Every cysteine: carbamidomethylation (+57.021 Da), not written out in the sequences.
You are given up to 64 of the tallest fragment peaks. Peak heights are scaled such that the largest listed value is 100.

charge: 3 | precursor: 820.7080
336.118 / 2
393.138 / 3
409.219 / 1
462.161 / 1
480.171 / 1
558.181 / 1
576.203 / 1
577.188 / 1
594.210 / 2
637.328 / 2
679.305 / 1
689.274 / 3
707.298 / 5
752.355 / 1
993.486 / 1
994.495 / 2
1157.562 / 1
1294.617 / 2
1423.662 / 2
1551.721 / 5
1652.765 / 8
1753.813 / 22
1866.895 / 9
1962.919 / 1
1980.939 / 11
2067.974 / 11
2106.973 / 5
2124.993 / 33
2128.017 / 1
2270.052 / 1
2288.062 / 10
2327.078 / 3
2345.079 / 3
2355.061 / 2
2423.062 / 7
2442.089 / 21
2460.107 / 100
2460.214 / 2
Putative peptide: DGYGSNLTTGAEHYNKDVEAYR [99%]
Molecular formula: C105H154N30O39 | Monoisotopic mass: 2459.0989 Da | Intensity explained: 87% | Bond coverage: 16 of 21 | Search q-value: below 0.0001 | Protein's organism: Caulobacter vibrioides | Order not fixed by the main ion series: G10-A11, N15-K16, V18-E19, A20-R22
Annotation: y3+ 409.219 | y5+ 637.328 | y6+ 752.355 | y8+ 994.495 | y9+ 1157.562 | y10+ 1294.617 | y11+ 1423.662 | y13+ 1551.721 | y14+ 1652.765 | y15+ 1753.813 | y16+ 1866.895 | y17+ 1980.939 | y18+ 2067.974 | y19+ 2124.993 | y20+ 2288.062 | y21+ 2345.079 | b3+ 336.118 | b4+ 393.138 | b5+ 480.171 | b6+ 594.210 | b7+ 707.298 | y17-H2O+ 1962.919 | y19-H2O+ 2106.973 | y20-H2O+ 2270.052 | y21-H2O+ 2327.078 | b5-H2O+ 462.161 | b6-H2O+ 576.203 | b6-NH3+ 577.188 | a7+ 679.305 | parent+ 2460.107

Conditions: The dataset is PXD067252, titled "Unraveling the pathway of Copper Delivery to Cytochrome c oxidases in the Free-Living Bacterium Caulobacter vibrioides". Sample: Caulobacter vibrioides NA1000. Sample conditions: strain: NA1000; material: whole cells. Proteolysis was carried out with trypsin. Tandem mass spectra were obtained on timsTOF Pro.